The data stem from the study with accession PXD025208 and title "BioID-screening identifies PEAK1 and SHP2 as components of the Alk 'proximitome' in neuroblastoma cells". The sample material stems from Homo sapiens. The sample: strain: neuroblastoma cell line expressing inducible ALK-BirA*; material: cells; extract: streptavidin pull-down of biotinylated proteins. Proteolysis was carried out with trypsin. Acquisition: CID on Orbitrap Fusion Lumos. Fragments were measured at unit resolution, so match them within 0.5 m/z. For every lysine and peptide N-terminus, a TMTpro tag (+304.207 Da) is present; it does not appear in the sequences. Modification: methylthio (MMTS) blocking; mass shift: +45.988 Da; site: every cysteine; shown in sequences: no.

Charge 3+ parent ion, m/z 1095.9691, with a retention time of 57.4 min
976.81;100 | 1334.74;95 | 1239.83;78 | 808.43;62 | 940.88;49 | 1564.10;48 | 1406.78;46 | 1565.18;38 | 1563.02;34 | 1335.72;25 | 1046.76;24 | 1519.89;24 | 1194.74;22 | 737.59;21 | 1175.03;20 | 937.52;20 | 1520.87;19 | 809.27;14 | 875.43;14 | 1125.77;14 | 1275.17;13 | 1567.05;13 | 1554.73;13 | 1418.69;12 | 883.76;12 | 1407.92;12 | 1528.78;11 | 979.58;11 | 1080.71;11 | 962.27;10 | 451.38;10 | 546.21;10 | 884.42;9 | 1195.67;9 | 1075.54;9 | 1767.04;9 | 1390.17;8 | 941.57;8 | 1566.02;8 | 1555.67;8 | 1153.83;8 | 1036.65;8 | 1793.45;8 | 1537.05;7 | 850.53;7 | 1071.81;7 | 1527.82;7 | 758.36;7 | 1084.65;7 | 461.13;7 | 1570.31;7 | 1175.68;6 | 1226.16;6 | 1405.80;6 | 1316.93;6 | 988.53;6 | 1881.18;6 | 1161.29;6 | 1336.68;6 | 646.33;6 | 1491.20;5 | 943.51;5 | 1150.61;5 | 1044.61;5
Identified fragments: b(9)²⁺ (976.81), y(9) (1334.74), b(14)²⁺ (1239.83), y(4) (808.43), y(11)²⁺ (940.88), b(7) (1406.78), y(9) isotope (1335.72), y(13)²⁺ (1046.76), b(8) (1519.89), b(5) (1194.74), b(1) (737.59), b(13)²⁺ (1175.03), y(5) (937.52), b(8) isotope (1520.87), y(4) isotope (809.27), b(12)²⁺ (1125.77), y(17)²⁺ (1275.17), b(17)²⁺ (1418.69), b(7) isotope (1407.92), b(3) (979.58), b(4) (1080.71), y(1) (451.38), y(10)²⁺ (884.42), b(5) isotope (1195.67), y(10) (1767.04), y(6) (1036.65), b(2) (850.53), b(6)²⁺ (646.33), y(7) (1150.61)
Assignment: KLETNPDIKPSNVEPMEK
P(correct): 0.99
Other candidates: n/a
Elemental formula: C121[13C]28H249N27[15N]8O43S
Precursor error: +1.8 ppm
Matched intensity: 67%
Backbone bonds with an ion: 14 of 17
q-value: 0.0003
Source protein: Guanine nucleotide-binding protein-like 3 (GNL3, Q9BVP2)
Residues: 91-108
Organism: Homo sapiens
Observed mass: 3284.885 Da
Residues whose order the peaks leave open: P10-S11, P15-E17